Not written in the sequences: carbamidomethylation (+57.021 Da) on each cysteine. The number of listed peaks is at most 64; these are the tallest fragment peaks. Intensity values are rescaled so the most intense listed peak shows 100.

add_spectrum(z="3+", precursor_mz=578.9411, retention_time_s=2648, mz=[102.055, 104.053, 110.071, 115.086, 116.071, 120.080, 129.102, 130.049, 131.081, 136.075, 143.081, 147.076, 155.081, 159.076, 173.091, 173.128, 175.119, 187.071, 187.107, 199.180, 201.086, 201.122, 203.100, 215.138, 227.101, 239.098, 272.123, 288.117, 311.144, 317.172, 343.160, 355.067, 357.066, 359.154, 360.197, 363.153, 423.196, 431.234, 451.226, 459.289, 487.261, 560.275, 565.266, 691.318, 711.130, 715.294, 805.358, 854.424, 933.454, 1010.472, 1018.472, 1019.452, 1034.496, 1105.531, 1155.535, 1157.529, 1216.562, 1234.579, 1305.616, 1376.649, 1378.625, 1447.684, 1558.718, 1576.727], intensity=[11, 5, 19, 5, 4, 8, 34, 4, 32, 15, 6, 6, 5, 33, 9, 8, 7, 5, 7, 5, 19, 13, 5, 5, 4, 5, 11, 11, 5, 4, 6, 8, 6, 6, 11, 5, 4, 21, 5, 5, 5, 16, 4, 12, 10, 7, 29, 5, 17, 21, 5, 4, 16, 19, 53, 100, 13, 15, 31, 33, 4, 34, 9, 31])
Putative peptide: SAEAAAEATKNMEAGAGR 0.99
Calculated mass: 1733.8003 Da; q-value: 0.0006; Source protein: Triokinase/FMN cyclase (Tkfc, Q8VC30); Organism: Mus musculus
Assignments: y1 = 175.119 | y4 = 360.197 | y5 = 431.234 | y6 = 560.275 | y7 = 691.318 | y8 = 805.358 | y9 = 933.454 | y10 = 1034.496 | y11 = 1105.531 | y12 = 1234.579 | y13 = 1305.616 | y14 = 1376.649 | y15 = 1447.684 | y16 = 1576.727 | b2 = 159.076 | b3 = 288.117 | b4 = 359.154 | y12-H2O = 1216.562 | y16-H2O = 1558.718 | b12-H2O = 1157.529 | a2 = 131.081 | AA-CO internal = 115.086 | AA internal = 143.081 | AT-H2O internal = 155.081 | AT internal = 173.091 | AE internal = 201.086 | AEA internal = 272.123 | AEAA internal = 343.160 | imm. E = 102.055 | imm. M = 104.053

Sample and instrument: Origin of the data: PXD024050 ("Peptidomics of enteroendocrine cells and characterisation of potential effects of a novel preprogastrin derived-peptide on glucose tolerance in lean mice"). The analysed material came from Mus musculus. Digestion enzyme: none used. Mass spectrometer used: Q Exactive.